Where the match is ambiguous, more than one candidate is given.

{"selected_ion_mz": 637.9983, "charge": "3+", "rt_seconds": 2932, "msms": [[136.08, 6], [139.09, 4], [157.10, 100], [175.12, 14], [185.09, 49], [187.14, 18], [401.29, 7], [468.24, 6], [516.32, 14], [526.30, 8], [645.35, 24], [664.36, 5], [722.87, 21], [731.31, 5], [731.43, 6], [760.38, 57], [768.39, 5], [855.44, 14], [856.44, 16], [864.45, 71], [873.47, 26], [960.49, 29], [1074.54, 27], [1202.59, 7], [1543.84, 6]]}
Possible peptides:
1) SPPSVK[+114.0429]QNSLDEDLIR, 99%
Elemental formula: C80H134N24O30
Monoisotopic mass: 1910.9698 Da
Precursor mass error: +1.7 ppm
Bonds covered: 11 of 15
From protein: Ubiquitin-like modifier-activating enzyme 1 (Uba1, Q02053)
Position in protein: 369-384
Organism: Mus musculus
Precursor neutral mass: 1910.973 Da
Residues the ladder does not order: S1-P2, P3-V5
Labelled peaks: a2 at 157.10, y1 at 175.12, b2 at 185.09, y3 at 401.29, b5 at 468.24, y4 at 516.32, internal-PSVK[+114.0429] at 526.30, y5 at 645.35, y11++ at 722.87, y6 at 760.38, y14-H2O++ at 855.44, y7-NH3 at 856.44, y14++ at 864.45, y7 at 873.47, y8 at 960.49, y9 at 1074.54, y10 at 1202.59

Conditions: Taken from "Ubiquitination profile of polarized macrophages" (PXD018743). The sample under study is from Mus musculus. Recorded for this sample: material: macrophages; treatment: vehicle (PBS); extract: K-ε-GG ubiquitin remnant peptide enrichment. Proteolytic enzyme: trypsin. MS/MS on Q Exactive, fragmentation by HCD.